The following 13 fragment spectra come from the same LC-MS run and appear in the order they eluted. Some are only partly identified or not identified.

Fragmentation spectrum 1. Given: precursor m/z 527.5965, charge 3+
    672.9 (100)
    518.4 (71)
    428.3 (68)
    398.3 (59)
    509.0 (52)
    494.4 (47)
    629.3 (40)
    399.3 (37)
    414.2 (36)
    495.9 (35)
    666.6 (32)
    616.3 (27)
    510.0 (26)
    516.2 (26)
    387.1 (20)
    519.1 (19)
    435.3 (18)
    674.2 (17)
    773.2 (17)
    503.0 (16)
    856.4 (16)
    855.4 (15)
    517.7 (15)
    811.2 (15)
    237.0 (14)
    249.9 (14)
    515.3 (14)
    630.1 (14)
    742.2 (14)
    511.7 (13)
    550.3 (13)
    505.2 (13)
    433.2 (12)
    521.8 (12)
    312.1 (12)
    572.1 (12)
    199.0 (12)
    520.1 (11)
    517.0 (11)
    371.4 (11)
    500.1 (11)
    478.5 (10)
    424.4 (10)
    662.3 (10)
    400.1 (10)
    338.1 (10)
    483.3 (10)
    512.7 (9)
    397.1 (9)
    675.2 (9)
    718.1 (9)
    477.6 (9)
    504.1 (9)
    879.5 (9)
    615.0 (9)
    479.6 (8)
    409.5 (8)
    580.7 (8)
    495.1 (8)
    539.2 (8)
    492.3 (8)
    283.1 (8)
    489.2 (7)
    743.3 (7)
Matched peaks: y2 +CK at 249.9, y8++ at 424.4, y8+++ at 283.1, y10++ +PS at 516.2, y11++ +E at 580.7, y12++ +A at 616.3, y13++ +L at 672.9, b2 +VH at 237.0, b5 +LAE at 550.3, b13++ at 666.6, b14++ +C at 718.1, y4-H2O at 489.2, b6-H2O at 629.3, precursor-H2O+++ at 521.8, b6-H2O 13C at 630.1
Hits: {"VHLAEPSGDPAKECK": "almost certain"}
PTMs: none
Molecular formula: C67H109N19O23S
Error: +0.8 ppm
Cleavages seen: 7 of 14

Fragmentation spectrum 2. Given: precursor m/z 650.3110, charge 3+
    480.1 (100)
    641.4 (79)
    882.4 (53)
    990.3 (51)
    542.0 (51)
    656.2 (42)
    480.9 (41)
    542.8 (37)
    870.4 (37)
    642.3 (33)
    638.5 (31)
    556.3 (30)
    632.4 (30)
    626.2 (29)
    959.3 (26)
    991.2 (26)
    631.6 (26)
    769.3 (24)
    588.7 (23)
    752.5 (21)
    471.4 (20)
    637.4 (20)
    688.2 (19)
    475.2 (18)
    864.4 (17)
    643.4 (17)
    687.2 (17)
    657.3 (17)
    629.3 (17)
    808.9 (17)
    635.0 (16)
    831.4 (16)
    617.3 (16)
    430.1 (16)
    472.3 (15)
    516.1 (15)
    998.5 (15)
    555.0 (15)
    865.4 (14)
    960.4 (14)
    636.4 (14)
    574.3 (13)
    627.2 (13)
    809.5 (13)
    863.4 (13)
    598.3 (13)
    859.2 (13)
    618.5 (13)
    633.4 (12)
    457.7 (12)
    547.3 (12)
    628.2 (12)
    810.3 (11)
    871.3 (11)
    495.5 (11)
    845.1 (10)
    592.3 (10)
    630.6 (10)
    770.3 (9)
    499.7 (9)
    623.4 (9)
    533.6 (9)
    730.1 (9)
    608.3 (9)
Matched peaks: y4 at 516.1, y5 +T at 617.3, y8++ +PNM at 480.1, b6 at 687.2, b8++ +N(deam)G at 430.1, b9 +M at 990.3, b15++ at 831.4, b5 or y10++ at 574.3, b9 13C at 991.2
Hits: {"KDENSIN(deam)GMPNMTVELR": "less likely"}

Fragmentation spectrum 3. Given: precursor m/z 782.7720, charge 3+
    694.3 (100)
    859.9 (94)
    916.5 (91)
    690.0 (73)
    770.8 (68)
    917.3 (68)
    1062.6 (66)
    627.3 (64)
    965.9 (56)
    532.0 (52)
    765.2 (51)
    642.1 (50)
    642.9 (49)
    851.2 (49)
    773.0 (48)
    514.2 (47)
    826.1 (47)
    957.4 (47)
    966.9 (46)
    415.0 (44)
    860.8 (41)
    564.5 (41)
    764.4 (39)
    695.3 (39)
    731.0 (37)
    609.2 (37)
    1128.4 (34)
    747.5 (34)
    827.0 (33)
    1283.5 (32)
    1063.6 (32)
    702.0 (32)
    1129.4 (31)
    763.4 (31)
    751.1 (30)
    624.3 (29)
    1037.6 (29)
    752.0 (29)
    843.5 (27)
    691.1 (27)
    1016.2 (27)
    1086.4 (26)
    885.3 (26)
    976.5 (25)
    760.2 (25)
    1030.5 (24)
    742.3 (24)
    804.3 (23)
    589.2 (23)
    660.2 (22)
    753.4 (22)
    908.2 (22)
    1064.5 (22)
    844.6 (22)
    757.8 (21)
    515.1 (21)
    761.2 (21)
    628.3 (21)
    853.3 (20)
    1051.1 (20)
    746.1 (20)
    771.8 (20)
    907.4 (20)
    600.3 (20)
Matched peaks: none made
Hits: no confident match

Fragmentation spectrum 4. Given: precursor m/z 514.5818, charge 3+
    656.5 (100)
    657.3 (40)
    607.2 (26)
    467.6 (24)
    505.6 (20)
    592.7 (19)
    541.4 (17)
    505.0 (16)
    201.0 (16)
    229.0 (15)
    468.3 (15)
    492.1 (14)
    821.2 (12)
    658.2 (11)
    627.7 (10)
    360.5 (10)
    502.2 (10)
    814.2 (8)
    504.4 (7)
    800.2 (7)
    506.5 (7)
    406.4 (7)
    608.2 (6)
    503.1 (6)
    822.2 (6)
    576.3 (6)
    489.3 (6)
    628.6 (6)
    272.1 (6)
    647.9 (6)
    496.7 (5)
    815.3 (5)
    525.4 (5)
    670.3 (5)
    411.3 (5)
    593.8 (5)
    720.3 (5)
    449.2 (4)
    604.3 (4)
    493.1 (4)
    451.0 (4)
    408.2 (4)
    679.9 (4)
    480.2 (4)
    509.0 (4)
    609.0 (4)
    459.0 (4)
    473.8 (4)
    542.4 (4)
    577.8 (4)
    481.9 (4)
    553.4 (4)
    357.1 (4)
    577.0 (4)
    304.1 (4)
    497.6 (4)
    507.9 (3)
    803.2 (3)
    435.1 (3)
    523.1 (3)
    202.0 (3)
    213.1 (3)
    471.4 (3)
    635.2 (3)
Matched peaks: none made
Hits: no peptide assigned

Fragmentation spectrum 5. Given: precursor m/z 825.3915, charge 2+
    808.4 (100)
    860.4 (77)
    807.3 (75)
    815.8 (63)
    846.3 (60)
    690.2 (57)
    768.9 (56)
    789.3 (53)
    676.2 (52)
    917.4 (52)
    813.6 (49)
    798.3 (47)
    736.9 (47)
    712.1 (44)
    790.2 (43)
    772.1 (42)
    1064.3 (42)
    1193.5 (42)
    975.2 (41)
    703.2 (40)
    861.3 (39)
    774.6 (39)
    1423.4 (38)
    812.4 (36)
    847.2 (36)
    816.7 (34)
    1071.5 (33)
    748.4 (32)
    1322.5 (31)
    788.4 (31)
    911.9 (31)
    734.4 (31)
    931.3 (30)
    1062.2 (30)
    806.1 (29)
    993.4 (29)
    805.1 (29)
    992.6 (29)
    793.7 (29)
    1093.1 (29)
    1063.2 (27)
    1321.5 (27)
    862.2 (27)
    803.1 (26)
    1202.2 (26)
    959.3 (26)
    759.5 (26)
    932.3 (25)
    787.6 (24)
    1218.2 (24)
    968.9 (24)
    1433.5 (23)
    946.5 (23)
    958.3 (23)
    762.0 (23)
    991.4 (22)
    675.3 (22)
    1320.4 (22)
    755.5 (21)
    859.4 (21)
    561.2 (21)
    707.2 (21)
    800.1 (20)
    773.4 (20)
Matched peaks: y5 at 561.2, y6 +D at 676.2, y7 +L at 789.3, y8 +A at 860.4, y9 +A at 931.3, y12 +EEM at 1320.4
Hits: {"N(deam)LTEEMAALDESVAR": "more likely than not"}

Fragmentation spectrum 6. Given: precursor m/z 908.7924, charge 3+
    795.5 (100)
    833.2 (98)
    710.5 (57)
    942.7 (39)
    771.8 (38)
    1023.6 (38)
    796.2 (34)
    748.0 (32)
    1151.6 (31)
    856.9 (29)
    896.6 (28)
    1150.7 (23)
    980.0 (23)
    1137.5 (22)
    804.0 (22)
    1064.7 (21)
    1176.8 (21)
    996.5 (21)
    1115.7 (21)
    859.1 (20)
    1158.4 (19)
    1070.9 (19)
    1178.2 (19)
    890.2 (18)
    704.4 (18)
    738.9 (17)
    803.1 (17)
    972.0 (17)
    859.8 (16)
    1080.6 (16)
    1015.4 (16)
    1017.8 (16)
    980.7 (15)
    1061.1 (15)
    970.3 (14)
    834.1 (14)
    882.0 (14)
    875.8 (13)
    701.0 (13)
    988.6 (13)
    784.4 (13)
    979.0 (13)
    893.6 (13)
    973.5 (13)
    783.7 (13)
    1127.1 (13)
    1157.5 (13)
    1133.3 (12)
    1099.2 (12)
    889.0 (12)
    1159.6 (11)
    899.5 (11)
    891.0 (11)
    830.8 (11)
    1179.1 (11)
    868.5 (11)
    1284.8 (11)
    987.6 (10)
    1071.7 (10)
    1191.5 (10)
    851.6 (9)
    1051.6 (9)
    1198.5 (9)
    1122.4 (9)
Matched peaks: none made
Hits: none found

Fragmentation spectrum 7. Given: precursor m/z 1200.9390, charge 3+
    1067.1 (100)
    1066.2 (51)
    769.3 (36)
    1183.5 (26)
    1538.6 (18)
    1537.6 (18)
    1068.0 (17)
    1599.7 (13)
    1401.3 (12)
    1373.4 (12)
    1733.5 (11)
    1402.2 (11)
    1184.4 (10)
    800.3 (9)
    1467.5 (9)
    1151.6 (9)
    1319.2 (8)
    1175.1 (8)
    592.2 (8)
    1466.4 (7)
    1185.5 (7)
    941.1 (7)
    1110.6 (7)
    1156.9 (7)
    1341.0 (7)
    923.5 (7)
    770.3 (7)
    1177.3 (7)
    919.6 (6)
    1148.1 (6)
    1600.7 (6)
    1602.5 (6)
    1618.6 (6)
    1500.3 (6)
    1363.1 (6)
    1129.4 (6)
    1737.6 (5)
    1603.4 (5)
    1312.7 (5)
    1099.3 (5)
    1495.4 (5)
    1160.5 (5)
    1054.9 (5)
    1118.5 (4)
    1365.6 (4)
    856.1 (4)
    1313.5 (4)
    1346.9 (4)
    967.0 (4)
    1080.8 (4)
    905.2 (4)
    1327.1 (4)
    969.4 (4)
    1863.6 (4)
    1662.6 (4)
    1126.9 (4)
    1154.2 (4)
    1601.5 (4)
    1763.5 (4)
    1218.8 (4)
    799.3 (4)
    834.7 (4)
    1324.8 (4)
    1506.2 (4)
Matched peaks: y11 at 1183.5, y11++ at 592.2, y14 +PQE at 1537.6, y14++ at 769.3, y16 +AE at 1737.6, y18++ +TV at 969.4, y20++ +PV at 1067.1, y27++ at 1401.3, b9 at 799.3, b10 +G at 856.1, b16 at 1466.4, b18 +PV at 1662.6, b19 +T at 1763.5, y11 13C at 1184.4, y14 13C at 1538.6
Hits: {"VSAVNAAGEGPPGETEPVTVAEPQEPPTVELDVSVK picked at isotope +1": "highly likely"}
PTMs: none
Molecular formula: C156H251N39O58
Cleavages seen: 8 of 35

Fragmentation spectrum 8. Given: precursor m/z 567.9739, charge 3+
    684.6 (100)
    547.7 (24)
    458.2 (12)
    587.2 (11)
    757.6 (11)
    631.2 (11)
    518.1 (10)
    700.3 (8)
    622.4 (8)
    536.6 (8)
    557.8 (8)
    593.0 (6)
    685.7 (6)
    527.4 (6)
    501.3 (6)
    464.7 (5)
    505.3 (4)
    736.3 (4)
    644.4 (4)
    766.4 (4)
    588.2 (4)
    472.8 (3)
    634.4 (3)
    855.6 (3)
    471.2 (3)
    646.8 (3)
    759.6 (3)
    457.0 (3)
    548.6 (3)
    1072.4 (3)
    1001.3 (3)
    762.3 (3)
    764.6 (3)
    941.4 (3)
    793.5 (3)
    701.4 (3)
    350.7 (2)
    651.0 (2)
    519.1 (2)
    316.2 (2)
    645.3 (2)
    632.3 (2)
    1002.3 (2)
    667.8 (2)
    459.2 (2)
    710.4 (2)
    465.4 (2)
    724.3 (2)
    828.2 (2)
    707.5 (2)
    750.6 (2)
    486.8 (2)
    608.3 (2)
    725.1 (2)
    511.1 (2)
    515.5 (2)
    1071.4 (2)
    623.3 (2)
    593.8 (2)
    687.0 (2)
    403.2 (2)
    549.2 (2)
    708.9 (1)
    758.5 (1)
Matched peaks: y8++ at 465.4, b4 at 458.2, b5 +E at 587.2, b8 +WDI at 1001.3, b9++ +I at 557.8, b10++ +E at 622.4, b11++ +G at 651.0, b12++ +L at 707.5, b8 13C at 1002.3
Hits: {"VTKEEWDIIEGLIR(cit)": "about even", "AVFVDLEPTVIDEVR": "less likely"}

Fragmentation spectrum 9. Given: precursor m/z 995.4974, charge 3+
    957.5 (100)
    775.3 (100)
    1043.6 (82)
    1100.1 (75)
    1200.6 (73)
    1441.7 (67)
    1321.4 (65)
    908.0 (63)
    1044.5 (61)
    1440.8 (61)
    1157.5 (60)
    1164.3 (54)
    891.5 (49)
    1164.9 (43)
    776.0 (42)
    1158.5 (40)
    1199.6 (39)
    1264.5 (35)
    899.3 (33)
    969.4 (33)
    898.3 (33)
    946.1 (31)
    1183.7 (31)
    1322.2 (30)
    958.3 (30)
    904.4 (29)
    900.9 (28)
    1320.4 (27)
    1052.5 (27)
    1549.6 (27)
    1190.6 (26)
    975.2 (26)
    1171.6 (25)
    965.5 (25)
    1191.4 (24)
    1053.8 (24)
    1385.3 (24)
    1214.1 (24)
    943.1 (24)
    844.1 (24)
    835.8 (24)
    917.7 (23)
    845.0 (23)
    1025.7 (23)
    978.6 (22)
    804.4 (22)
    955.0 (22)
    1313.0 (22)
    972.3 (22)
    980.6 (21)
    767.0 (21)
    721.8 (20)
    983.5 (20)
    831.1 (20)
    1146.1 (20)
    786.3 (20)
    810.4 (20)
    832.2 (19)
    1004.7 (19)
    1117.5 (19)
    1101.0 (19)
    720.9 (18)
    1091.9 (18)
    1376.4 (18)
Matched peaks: y13++ at 721.8, y14++ +E at 786.3, y15++ +D at 844.1, y16++ +Q at 908.0, y17++ +V at 957.5, y19++ +TA at 1043.6, y20++ +L at 1100.1, y21++ +E at 1164.9, y23++ +EA at 1264.5, y24++ +L at 1321.4, y25++ +Q at 1385.3, y9-H2O at 978.6, b10-H2O at 1052.5
Hits: {"LTQLEAELTAVQDENFNANHALSGLER picked at isotope +1": "highly likely"}
PTMs: none
Molecular formula: C127H203N37O46
Cleavages seen: 11 of 26

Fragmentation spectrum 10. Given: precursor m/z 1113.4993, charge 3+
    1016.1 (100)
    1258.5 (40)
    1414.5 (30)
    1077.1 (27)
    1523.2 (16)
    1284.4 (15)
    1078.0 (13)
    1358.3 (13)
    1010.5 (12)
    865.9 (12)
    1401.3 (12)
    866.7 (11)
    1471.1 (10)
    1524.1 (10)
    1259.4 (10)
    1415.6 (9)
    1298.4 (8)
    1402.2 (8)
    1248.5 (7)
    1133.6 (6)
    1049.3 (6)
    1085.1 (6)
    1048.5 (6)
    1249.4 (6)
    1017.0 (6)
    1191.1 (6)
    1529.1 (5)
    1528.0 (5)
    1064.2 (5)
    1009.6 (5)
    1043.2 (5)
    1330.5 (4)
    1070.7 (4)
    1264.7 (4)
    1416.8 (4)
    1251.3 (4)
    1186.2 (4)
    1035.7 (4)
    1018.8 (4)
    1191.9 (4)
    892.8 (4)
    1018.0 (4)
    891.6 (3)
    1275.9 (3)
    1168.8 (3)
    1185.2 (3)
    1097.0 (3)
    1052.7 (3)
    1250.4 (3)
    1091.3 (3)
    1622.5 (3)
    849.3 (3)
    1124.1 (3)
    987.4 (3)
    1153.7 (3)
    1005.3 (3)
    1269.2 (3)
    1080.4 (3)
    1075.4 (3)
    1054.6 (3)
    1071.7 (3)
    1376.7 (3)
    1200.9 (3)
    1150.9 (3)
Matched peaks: y9 at 1009.6, y18++ at 1048.5, y19++ +G at 1077.1, y20++ +I at 1133.6, y21++ +D at 1191.1, y22++ +D at 1248.5, y23++ +A at 1284.4, y25++ +SF at 1401.3, y27++ +PF at 1523.2, y27+++ at 1016.1
Hits: {"YEPFSFADDIGSNNC(cam)GYYDLQAVLTHQGR picked at isotope +1": "highly likely"}
PTMs: carbamidomethylation on C15
Molecular formula: C147H209N39O49S
Cleavages seen: 9 of 28

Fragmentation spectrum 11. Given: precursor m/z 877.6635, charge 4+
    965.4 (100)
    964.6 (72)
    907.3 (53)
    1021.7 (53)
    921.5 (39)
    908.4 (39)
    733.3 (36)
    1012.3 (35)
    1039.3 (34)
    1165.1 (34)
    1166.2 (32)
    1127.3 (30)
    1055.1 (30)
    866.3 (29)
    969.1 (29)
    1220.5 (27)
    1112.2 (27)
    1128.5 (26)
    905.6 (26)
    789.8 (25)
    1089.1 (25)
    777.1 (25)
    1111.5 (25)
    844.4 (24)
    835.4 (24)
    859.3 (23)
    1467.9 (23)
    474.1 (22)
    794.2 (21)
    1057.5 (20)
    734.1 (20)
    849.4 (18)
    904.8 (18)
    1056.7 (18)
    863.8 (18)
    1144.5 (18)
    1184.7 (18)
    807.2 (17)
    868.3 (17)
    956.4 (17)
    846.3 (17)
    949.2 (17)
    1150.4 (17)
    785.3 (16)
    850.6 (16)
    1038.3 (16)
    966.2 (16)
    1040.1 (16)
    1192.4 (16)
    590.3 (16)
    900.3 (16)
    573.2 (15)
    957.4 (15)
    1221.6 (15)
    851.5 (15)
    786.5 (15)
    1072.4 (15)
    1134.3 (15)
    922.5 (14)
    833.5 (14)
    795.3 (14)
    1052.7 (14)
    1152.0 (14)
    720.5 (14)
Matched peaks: y4 at 474.1, y5 +V at 573.2, y6 +F at 720.5, y7 +D at 835.4, y9 +YE at 1127.3, y10 +G at 1184.7, y15++ at 863.8, y16++ +N(deam) at 921.5, y17++ +S at 965.4, y18++ +I at 1021.7, y19++ +A at 1057.5, y27+++ at 1040.1, b6 at 794.2, b7 +L at 907.3, b12++ at 733.3, b17++ at 1012.3, b25++ at 1467.9, b7 13C at 908.4, y9 13C at 1128.5
Hits: {"IEFEQFLPMMQAISN(deam)NKDQGGYEDFVEGLR picked at isotope +1": "more likely than not", "IEFEQFLPMMQAISNN(deam)KDQ(deam)GGYEDFVEGLR": "less likely", "IEFEQFLPMMQAISN(deam)N(deam)KDQGGYEDFVEGLR": "less likely", "IEFEQFLPMMQAISN(deam)NKDQ(deam)GGYEDFVEGLR": "less likely"}

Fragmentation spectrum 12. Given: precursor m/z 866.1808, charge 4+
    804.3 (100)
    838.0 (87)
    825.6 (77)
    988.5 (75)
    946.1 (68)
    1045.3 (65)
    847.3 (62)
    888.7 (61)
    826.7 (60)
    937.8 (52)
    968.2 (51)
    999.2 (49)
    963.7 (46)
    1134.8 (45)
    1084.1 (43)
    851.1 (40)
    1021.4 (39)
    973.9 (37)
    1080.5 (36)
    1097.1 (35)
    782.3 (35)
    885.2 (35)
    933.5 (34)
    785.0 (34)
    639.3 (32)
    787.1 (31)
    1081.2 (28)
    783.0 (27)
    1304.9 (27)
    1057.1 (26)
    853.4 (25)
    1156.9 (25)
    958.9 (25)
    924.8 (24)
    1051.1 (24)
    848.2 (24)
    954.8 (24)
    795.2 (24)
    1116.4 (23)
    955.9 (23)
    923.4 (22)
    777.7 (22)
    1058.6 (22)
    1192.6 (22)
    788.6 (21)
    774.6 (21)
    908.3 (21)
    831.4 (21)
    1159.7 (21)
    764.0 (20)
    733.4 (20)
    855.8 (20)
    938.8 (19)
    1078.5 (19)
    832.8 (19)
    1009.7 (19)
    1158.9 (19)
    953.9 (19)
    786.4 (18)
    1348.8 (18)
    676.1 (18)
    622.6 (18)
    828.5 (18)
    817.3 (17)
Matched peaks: y7 at 853.4, y16++ at 963.7, y17++ +A at 999.2, y19++ +GL at 1084.1, b16++ at 804.3, b22++ at 1158.9, b24++ +YE at 1304.9, b10 or b21++ at 1080.5
Hits: {"LAAC(cam)FLDSMATLGLAAYGYGIRYEFGIFNQK picked at isotope +1": "less likely"}

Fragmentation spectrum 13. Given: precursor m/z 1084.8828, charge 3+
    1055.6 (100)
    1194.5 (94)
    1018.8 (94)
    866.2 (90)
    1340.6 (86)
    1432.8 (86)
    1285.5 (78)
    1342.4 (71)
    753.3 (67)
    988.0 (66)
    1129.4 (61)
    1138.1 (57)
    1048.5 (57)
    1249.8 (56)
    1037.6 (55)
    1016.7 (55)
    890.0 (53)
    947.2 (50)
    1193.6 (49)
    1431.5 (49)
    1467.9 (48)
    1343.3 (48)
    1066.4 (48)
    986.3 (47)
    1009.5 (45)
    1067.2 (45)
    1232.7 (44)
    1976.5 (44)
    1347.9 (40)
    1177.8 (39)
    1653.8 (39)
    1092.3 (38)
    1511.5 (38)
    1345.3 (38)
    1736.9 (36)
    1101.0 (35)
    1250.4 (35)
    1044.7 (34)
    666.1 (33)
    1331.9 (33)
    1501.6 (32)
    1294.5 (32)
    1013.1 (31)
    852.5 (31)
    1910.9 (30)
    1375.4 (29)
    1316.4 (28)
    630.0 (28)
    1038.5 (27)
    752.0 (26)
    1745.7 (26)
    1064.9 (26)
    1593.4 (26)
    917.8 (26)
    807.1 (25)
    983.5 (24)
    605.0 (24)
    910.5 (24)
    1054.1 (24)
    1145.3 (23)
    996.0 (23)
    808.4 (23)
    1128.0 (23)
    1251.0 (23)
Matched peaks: y6 at 666.1, y7 +S at 753.3, y8 +L at 866.2, y18 at 1910.9, b5 at 605.0, b6 +F at 752.0, b9 +ETF at 1129.4, b11 +NV at 1342.4, b17++ at 988.0, b18++ +I at 1044.7, b21++ +Q(deam)AV at 1194.5, b22++ +L at 1250.4, b23++ +S at 1294.5, b26++ +LYA at 1467.9, b27++ +S at 1511.5, b11 13C at 1343.3
Hits: {"MTQIMFETFNVPAMYVAIQ(deam)AVLSLYASGR": "less likely", "MTQIMFETFNVPAMYVAIQAVLSLYASGR picked at isotope +1": "less likely"}

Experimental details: Proteins were cut into peptides with trypsin. The technique used to fragment the peptides was CID. Expect fragment mass errors of up to 0.5 m/z.